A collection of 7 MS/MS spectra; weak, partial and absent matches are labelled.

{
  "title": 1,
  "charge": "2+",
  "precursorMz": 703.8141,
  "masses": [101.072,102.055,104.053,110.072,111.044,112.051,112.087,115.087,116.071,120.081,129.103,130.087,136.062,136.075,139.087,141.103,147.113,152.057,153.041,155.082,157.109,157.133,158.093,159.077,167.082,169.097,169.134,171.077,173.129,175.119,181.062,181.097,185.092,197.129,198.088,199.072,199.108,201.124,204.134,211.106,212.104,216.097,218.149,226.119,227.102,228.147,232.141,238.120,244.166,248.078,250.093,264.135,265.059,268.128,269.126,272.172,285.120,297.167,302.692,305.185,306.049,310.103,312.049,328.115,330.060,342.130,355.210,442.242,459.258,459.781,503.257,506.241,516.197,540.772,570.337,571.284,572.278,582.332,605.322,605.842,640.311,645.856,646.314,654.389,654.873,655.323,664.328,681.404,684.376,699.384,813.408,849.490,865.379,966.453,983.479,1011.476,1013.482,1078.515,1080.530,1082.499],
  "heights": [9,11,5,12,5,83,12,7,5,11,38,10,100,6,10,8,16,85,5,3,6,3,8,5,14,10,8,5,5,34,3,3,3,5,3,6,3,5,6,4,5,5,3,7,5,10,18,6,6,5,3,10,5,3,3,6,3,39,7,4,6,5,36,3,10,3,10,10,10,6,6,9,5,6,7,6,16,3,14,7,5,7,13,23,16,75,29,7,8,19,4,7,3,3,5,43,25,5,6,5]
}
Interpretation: (ac)-SVPS(ph)TEIESHAK
Chance of being right: 40%
Other possibilities: (ac)-SVPST(ph)EIESHAK, probability 30%; (ac)-S(ph)VPSTEIESHAK, probability 15%
Protein: L-lactate dehydrogenase (tca-17, Q7SES6)
Protein positions: 2-13
Taxon: Neurospora crassa
Fragment annotation for the first candidate:
102.055: a1
110.072: immonium H
129.103: y1-18
130.087: y1-17
147.113: y1
201.124: a2
211.106: b2-18
218.149: y2
355.210: y3
442.242: y4
540.772: y10-98^2
571.284: y5
684.376: y6
813.408: y7
983.479: y9-98
1080.530: y10-98

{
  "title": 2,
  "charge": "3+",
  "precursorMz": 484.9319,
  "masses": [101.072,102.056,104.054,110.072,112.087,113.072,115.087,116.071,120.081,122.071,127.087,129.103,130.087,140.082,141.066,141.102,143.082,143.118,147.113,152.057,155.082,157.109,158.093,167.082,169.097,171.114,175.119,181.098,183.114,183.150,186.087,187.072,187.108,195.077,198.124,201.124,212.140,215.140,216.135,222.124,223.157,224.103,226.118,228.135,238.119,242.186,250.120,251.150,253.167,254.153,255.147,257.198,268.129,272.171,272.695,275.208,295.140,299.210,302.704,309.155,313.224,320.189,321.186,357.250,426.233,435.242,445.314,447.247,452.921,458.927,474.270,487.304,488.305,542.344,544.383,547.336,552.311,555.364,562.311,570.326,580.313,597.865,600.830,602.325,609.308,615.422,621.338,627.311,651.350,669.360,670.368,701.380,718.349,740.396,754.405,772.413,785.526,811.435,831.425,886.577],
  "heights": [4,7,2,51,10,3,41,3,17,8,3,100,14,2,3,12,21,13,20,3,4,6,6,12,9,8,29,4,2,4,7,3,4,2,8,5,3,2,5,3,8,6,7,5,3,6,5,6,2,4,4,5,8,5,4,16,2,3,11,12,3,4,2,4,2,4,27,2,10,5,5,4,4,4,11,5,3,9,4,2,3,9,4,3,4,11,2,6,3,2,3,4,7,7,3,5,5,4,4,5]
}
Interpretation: AAES(ph)KTGLAVGLKK
Chance of being right: 95%
Modifications: phosphorylation on S4
Formula: C60H110N17O22P
Matched intensity: 40%
Protein: 60S ribosomal protein L36 (NCU03302, Q7SEP1)
Protein positions: 2-15
Taxon: Neurospora crassa
Fragment annotation:
102.056: immonium E
115.087: a2
129.103: y1-18
130.087: y1-17
143.082: b2
147.113: y1
228.135: int(AVG)
257.198: y2-18
272.695: y5^2
275.208: y2
299.210: int(GLK)
445.314: y4
542.344: y11-98^2
544.383: y5
615.422: y6
627.311: b7-98
740.396: b8-98
785.526: y8
811.435: b9-98
886.577: y9

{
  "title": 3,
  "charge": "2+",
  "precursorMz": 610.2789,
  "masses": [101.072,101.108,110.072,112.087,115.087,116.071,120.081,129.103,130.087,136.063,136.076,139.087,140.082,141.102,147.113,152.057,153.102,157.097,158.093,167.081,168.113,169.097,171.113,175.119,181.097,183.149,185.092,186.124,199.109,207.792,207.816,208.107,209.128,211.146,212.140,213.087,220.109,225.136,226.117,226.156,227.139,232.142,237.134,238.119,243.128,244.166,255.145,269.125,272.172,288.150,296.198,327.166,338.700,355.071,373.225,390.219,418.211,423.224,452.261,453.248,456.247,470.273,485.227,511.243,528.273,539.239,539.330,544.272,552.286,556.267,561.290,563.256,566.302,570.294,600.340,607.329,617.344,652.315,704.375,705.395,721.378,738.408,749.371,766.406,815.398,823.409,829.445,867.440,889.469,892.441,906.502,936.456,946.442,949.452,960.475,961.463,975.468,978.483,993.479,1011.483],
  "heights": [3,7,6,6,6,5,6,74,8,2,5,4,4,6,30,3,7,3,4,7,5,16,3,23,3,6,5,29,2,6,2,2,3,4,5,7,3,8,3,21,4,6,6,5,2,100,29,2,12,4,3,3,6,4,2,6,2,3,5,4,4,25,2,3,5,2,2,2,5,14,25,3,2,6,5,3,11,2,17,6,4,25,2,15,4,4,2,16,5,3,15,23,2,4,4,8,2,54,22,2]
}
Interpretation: KGS(ph)YSFPTPR
Chance of being right: 99%
Modifications: phosphorylation on S3
Formula: C52H79N14O18P
Matched intensity: 32%
Protein: Helicase-like protein (NCU09097, Q7SFQ3)
Protein positions: 821-830
Taxon: Neurospora crassa
Fragment annotation:
101.108: a1
112.087: immonium R-17
120.081: immonium F
136.076: immonium Y
158.093: y1-17
168.113: b2-18
169.097: b2-17
175.119: y1
186.124: b2
255.145: b3-98
272.172: y2
373.225: y3
418.211: b4-98
452.261: y4-18
453.248: y4-17
470.273: y4
561.290: p-98^2
617.344: y5
652.315: b6-98
704.375: y6
749.371: b7-98
867.440: y7
936.456: y8-98
993.479: y9-98

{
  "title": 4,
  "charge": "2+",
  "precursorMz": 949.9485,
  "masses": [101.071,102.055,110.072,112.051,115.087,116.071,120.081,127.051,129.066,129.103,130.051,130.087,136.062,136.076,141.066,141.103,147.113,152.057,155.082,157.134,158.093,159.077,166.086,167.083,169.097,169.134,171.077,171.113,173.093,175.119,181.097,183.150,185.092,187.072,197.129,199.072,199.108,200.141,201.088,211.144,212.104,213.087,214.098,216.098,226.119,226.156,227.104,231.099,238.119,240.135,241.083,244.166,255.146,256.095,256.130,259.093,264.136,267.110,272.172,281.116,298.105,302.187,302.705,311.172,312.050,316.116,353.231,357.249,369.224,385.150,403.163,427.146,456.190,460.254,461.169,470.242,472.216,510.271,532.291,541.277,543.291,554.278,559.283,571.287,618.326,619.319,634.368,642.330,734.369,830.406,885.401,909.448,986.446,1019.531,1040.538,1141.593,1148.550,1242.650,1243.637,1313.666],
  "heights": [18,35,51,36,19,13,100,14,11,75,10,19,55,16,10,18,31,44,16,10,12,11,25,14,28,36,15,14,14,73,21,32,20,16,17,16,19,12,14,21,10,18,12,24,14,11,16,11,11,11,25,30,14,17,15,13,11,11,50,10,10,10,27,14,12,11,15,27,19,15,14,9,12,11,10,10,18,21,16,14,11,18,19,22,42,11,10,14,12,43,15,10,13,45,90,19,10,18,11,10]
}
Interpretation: LS(ph)FGTATTPLPDASSTPR
Chance of being right: 50%
Other possibilities: LSFGT(ph)ATTPLPDASSTPR, probability 50%
Protein: Protein kinase (stk-29, Q1K714)
Protein positions: 437-454
Taxon: Neurospora crassa
Fragment annotation for the first candidate:
120.081: immonium F
158.093: y1-17
175.119: y1
255.146: y2-17
272.172: y2
460.254: y4
559.283: b6-98
571.287: y11^2
618.326: y6
830.406: y8
1040.538: y10
1141.593: y11
1148.550: b11-18
1242.650: y12
1313.666: y13

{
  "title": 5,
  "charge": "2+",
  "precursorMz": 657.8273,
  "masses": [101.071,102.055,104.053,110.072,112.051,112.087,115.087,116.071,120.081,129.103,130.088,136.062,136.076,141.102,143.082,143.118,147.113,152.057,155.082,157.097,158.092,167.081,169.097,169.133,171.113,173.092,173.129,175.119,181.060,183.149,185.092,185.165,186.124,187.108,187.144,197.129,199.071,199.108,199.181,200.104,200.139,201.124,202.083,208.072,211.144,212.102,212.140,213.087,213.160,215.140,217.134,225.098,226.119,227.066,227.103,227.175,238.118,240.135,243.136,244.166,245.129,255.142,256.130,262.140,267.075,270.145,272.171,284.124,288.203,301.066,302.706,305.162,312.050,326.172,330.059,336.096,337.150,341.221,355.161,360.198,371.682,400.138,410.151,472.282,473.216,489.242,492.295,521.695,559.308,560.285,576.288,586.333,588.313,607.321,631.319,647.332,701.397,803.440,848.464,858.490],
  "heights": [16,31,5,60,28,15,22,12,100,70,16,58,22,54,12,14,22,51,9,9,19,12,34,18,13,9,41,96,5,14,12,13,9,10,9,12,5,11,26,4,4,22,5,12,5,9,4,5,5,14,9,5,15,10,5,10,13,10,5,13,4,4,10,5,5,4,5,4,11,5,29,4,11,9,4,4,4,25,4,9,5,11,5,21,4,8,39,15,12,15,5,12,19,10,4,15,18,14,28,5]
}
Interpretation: S(ph)VSLFLGENIR
Chance of being right: 75%
Other possibilities: SVS(ph)LFLGENIR, probability 25%
Protein: Sulfate adenylyltransferase (cys-11, Q7SE75)
Protein positions: 427-437
Taxon: Neurospora crassa
Fragment annotation for the first candidate:
102.055: immonium E
112.087: immonium R-17
120.081: immonium F
158.092: y1-17
169.097: b2-98
175.119: y1
256.130: b3-98
267.075: b2
288.203: y2
336.096: b3-18
588.313: y5
701.397: y6
848.464: y7

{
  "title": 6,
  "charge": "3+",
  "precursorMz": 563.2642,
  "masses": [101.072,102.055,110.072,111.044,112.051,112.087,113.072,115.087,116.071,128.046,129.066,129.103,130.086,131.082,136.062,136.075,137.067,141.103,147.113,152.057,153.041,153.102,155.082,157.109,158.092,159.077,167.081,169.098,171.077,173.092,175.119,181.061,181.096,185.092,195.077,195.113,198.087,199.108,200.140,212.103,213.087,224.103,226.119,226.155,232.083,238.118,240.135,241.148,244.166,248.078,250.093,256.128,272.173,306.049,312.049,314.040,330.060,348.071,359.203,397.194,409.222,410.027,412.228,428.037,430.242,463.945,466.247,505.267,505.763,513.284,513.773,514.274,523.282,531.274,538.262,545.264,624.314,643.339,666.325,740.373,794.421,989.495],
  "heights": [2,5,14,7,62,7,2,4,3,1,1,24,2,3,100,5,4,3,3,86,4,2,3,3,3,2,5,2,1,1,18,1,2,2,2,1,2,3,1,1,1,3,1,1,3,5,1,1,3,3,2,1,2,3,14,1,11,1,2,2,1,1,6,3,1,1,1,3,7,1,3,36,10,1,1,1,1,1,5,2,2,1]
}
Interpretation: RTATPDT(ph)AKQEAYR
Chance of being right: 55%
Other possibilities: RTAT(ph)PDTAKQEAYR, probability 25%; RT(ph)ATPDTAKQEAYR, probability 5%
Protein: Developmental and secondary metabolism regulator ve-1 (ve-1, Q1K5S5)
Protein positions: 261-274
Taxon: Neurospora crassa
Fragment annotation for the first candidate:
101.072: immonium Q
102.055: immonium E
112.087: immonium R-17
136.075: immonium Y
157.109: y1-18
158.092: y1-17
175.119: y1
409.222: y3
412.228: b4-18
430.242: b4
538.262: y4
624.314: b6-18
666.325: y5
794.421: y6

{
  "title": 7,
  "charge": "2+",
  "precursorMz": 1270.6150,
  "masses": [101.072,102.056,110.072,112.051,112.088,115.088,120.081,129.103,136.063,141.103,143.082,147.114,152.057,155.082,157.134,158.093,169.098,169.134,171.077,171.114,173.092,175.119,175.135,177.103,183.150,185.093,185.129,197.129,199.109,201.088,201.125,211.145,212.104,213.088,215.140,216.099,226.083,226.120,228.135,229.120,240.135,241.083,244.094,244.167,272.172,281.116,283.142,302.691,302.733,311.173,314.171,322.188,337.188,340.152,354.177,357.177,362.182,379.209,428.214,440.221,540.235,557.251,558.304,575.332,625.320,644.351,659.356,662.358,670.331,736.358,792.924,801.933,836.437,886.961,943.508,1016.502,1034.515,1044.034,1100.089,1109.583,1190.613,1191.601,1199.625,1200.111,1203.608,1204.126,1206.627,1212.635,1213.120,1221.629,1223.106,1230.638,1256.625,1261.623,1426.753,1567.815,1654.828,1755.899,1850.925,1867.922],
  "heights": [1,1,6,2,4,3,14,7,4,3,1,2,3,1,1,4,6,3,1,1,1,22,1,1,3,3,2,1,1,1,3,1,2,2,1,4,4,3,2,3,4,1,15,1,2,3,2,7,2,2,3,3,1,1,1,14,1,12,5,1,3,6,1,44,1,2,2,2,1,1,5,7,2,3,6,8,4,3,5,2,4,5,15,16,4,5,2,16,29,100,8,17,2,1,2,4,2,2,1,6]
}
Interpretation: NELAELTSPTLTRPGSMS(ph)PVGFR
Chance of being right: 35%
Other possibilities: NELAELTS(ph)PTLTRPGSMSPVGFR, probability 30%; NELAELTSPTLT(ph)RPGSMSPVGFR, probability 10%; NELAELTSPT(ph)LTRPGSMSPVGFR, probability 10%
Protein: Uncharacterized protein (NCU07192, Q1K5V2)
Protein positions: 511-533
Taxon: Neurospora crassa
Fragment annotation for the first candidate:
102.056: immonium E
112.088: immonium R-17
120.081: immonium F
155.082: int(PG)
157.134: int(LA-28)
158.093: y1-17
169.134: int(PV-28)
171.114: int(PT-28)
173.092: int(AE-28)
175.119: y1
185.093: int(SP)
185.129: int(LA)
197.129: int(PV)
199.109: int(PT)
201.088: int(AE)
215.140: int(LT)
216.099: a2
226.083: b2-18
244.094: b2
314.171: int(ELA)
322.188: y2
340.152: b3-17
357.177: b3
362.182: y3-17
379.209: y3
428.214: b4
540.235: b5-17
557.251: b5
558.304: y5-17
575.332: y5
644.351: y6-98
792.924: y15-98^2
836.437: y16-98^2
886.961: y17-98^2
943.508: y18-98^2
1016.502: y10-98
1100.089: y21-98^2
1221.629: p-98^2
1426.753: b13
1867.922: b18-98

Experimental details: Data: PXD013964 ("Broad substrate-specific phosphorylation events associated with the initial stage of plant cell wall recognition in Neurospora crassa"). Organism(s): Neurospora crassa. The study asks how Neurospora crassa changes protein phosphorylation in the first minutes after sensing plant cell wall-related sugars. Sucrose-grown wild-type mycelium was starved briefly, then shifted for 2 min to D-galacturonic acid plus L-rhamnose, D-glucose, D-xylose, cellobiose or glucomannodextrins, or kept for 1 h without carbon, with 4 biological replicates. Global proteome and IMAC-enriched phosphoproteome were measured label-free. The protease used was trypsin. Spectrometer: Q Exactive.